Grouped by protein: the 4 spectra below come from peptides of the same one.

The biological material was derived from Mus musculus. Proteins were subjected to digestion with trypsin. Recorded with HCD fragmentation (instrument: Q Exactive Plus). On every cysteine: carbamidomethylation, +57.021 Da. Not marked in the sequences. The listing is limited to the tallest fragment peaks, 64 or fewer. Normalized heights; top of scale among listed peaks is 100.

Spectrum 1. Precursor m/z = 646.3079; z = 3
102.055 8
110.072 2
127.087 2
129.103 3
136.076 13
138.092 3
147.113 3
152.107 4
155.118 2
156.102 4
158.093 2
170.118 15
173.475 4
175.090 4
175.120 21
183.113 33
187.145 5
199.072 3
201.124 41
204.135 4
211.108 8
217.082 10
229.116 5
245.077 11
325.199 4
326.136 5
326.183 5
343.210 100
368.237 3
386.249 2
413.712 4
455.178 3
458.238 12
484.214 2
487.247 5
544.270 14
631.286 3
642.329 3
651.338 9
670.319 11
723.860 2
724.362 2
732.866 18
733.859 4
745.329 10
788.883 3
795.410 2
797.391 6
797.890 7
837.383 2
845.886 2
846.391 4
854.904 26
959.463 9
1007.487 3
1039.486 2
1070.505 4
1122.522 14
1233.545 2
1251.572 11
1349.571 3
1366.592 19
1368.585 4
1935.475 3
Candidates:
1. EVDEYK[+86.0368]NFRPDDPAR (fairly confident, 90%)
Peak identities:
102.055 8 a1
110.072 2 ?
127.087 2 ?
129.103 3 ?
136.076 13 imm(Y)
138.092 3 ?
147.113 3 ?
152.107 4 ?
155.118 2 ?
156.102 4 ?
158.093 2 y1-NH3
170.118 15 ?
173.475 4 ?
175.090 4 ?
175.120 21 y1
183.113 33 ?
187.145 5 ?
199.072 3 ?
201.124 41 a2
204.135 4 ?
211.108 8 b2-H2O
217.082 10 DE-CO internal
229.116 5 b2
245.077 11 DE internal
325.199 4 y3-H2O
326.136 5 b3-H2O
326.183 5 y3-NH3
343.210 100 y3
368.237 3 ?
386.249 2 ?
413.712 4 y7²⁺
455.178 3 b4-H2O
458.238 12 y4
484.214 2 RPDD internal
487.247 5 y8²⁺
544.270 14 y9²⁺
631.286 3 ?
642.329 3 y10-H2O²⁺
651.338 9 y10²⁺
670.319 11 y6
723.860 2 y11-H2O²⁺
724.362 2 y11-NH3²⁺
732.866 18 y11²⁺
733.859 4 ?
745.329 10 ?
788.883 3 y12-NH3²⁺
795.410 2 ?
797.391 6 y12²⁺
797.890 7 y12²⁺ isotope
837.383 2 b13-H2O²⁺
845.886 2 ?
846.391 4 b13²⁺
854.904 26 y13²⁺
959.463 9 ?
1007.487 3 ?
1039.486 2 ?
1070.505 4 y9-NH3
1122.522 14 ?
1233.545 2 ?
1251.572 11 ?
1349.571 3 ?
1366.592 19 ?
1368.585 4 ?
1935.475 3 ?

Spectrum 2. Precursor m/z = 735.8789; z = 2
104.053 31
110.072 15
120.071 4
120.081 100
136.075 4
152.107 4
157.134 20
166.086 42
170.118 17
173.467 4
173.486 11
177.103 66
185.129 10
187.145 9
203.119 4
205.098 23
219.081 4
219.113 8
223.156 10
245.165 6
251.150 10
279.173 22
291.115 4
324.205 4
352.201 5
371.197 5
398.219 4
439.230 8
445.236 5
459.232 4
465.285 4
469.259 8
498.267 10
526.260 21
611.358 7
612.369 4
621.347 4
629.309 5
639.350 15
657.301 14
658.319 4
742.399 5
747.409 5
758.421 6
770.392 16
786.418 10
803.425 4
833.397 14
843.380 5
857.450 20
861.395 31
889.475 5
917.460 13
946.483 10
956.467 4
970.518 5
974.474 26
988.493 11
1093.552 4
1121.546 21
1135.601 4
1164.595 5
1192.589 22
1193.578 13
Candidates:
1. GFMSSK[+86.0368]HIFALF (fairly confident, 90%)
Peak identities:
104.053 31 imm(M)
110.072 15 imm(H)
120.071 4 ?
120.081 100 imm(F)
136.075 4 ?
152.107 4 ?
157.134 20 AL-CO internal
166.086 42 y1
170.118 17 ?
173.467 4 ?
173.486 11 ?
177.103 66 a2
185.129 10 AL internal
187.145 9 ?
203.119 4 ?
205.098 23 b2
219.081 4 MS internal
219.113 8 FA internal
223.156 10 HI-CO internal
245.165 6 ?
251.150 10 HI internal
279.173 22 y2
291.115 4 ?
324.205 4 K[+86.0368]H-CO internal
352.201 5 K[+86.0368]H internal
371.197 5 ?
398.219 4 HIF internal
439.230 8 SK[+86.0368]H internal
445.236 5 ?
459.232 4 ?
465.285 4 K[+86.0368]HI internal
469.259 8 HIFA internal
498.267 10 ?
526.260 21 SSK[+86.0368]H internal
611.358 7 ?
612.369 4 ?
621.347 4 ?
629.309 5 ?
639.350 15 ?
657.301 14 ?
658.319 4 ?
742.399 5 ?
747.409 5 y6
758.421 6 ?
770.392 16 ?
786.418 10 ?
803.425 4 ?
833.397 14 a7
843.380 5 b7-H2O
857.450 20 ?
861.395 31 b7
889.475 5 ?
917.460 13 ?
946.483 10 a8
956.467 4 b8-H2O
970.518 5 ?
974.474 26 b8
988.493 11 ?
1093.552 4 a9
1121.546 21 b9
1135.601 4 y9
1164.595 5 a10
1192.589 22 b10
1193.578 13 ?

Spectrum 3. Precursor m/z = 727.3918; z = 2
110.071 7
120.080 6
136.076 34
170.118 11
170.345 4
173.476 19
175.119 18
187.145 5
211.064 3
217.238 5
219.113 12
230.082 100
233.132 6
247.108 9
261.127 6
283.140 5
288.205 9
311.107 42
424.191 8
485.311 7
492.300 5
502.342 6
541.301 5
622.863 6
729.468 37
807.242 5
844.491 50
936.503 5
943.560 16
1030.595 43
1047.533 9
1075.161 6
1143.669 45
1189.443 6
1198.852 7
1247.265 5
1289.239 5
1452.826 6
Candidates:
1. YM[+15.9949]LSVDNLK[+86.0368]LR (fairly confident, 90%)
Peak identities:
110.071 7 ?
120.080 6 ?
136.076 34 imm(Y)
170.118 11 ?
170.345 4 ?
173.476 19 ?
175.119 18 y1
187.145 5 ?
211.064 3 ?
217.238 5 ?
219.113 12 ?
230.082 100 ?
233.132 6 M[+15.9949]L-CO internal
247.108 9 b2-CH4SO
261.127 6 M[+15.9949]L internal
283.140 5 ?
288.205 9 y2
311.107 42 b2
424.191 8 b3
485.311 7 y3-NH3
492.300 5 ?
502.342 6 y3
541.301 5 ?
622.863 6 ?
729.468 37 y5
807.242 5 ?
844.491 50 y6
936.503 5 ?
943.560 16 y7
1030.595 43 y8
1047.533 9 ?
1075.161 6 ?
1143.669 45 y9
1189.443 6 ?
1198.852 7 ?
1247.265 5 ?
1289.239 5 ?
1452.826 6 ?

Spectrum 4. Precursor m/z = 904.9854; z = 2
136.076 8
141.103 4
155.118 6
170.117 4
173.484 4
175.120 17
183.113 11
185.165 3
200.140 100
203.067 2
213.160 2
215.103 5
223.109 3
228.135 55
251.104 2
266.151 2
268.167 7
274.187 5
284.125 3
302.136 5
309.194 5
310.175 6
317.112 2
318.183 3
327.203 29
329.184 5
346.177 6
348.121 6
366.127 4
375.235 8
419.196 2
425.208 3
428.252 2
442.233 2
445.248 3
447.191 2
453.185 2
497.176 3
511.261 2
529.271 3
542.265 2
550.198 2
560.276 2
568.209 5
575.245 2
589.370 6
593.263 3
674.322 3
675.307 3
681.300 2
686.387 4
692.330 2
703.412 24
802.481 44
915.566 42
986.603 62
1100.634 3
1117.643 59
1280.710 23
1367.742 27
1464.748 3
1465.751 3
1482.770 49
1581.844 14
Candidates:
1. NLVDSYMAIVNK[+86.0368]TVR (fairly confident, 90%)
Peak identities:
136.076 8 imm(Y)
141.103 4 ?
155.118 6 ?
170.117 4 ?
173.484 4 ?
175.120 17 y1
183.113 11 ?
185.165 3 LV-CO internal
200.140 100 a2
203.067 2 DS internal
213.160 2 LV internal
215.103 5 VD internal
223.109 3 SY-CO internal
228.135 55 b2
251.104 2 SY internal
266.151 2 ?
268.167 7 ?
274.187 5 y2
284.125 3 VDS-H2O internal
302.136 5 VDS internal
309.194 5 b3-H2O
310.175 6 b3-NH3
317.112 2 ?
318.183 3 ?
327.203 29 b3
329.184 5 NK[+86.0368] internal
346.177 6 ?
348.121 6 ?
366.127 4 ?
375.235 8 y3
419.196 2 ?
425.208 3 b4-NH3
428.252 2 VNK[+86.0368] internal
442.233 2 b4
445.248 3 ?
447.191 2 ?
453.185 2 SYMA internal
497.176 3 DSYM internal
511.261 2 ?
529.271 3 ?
542.265 2 ?
550.198 2 ?
560.276 2 ?
568.209 5 ?
575.245 2 ?
589.370 6 y4
593.263 3 ?
674.322 3 b6-H2O
675.307 3 b6-NH3
681.300 2 ?
686.387 4 y5-NH3
692.330 2 b6
703.412 24 y5
802.481 44 y6
915.566 42 y7
986.603 62 y8
1100.634 3 ?
1117.643 59 y9
1280.710 23 y10
1367.742 27 y11
1464.748 3 y12-H2O
1465.751 3 y12-NH3
1482.770 49 y12
1581.844 14 y13

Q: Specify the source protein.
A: Dynamin-1 (Dnm1, P39053).

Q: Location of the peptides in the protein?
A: EVDEYKNFRPDDPAR (310-324), YMLSVDNLKLR (563-573), GFMSSKHIFALF (578-589), NLVDSYMAIVNKTVR (664-678).

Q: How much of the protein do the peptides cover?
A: 53 of 867 amino acid residues (6%).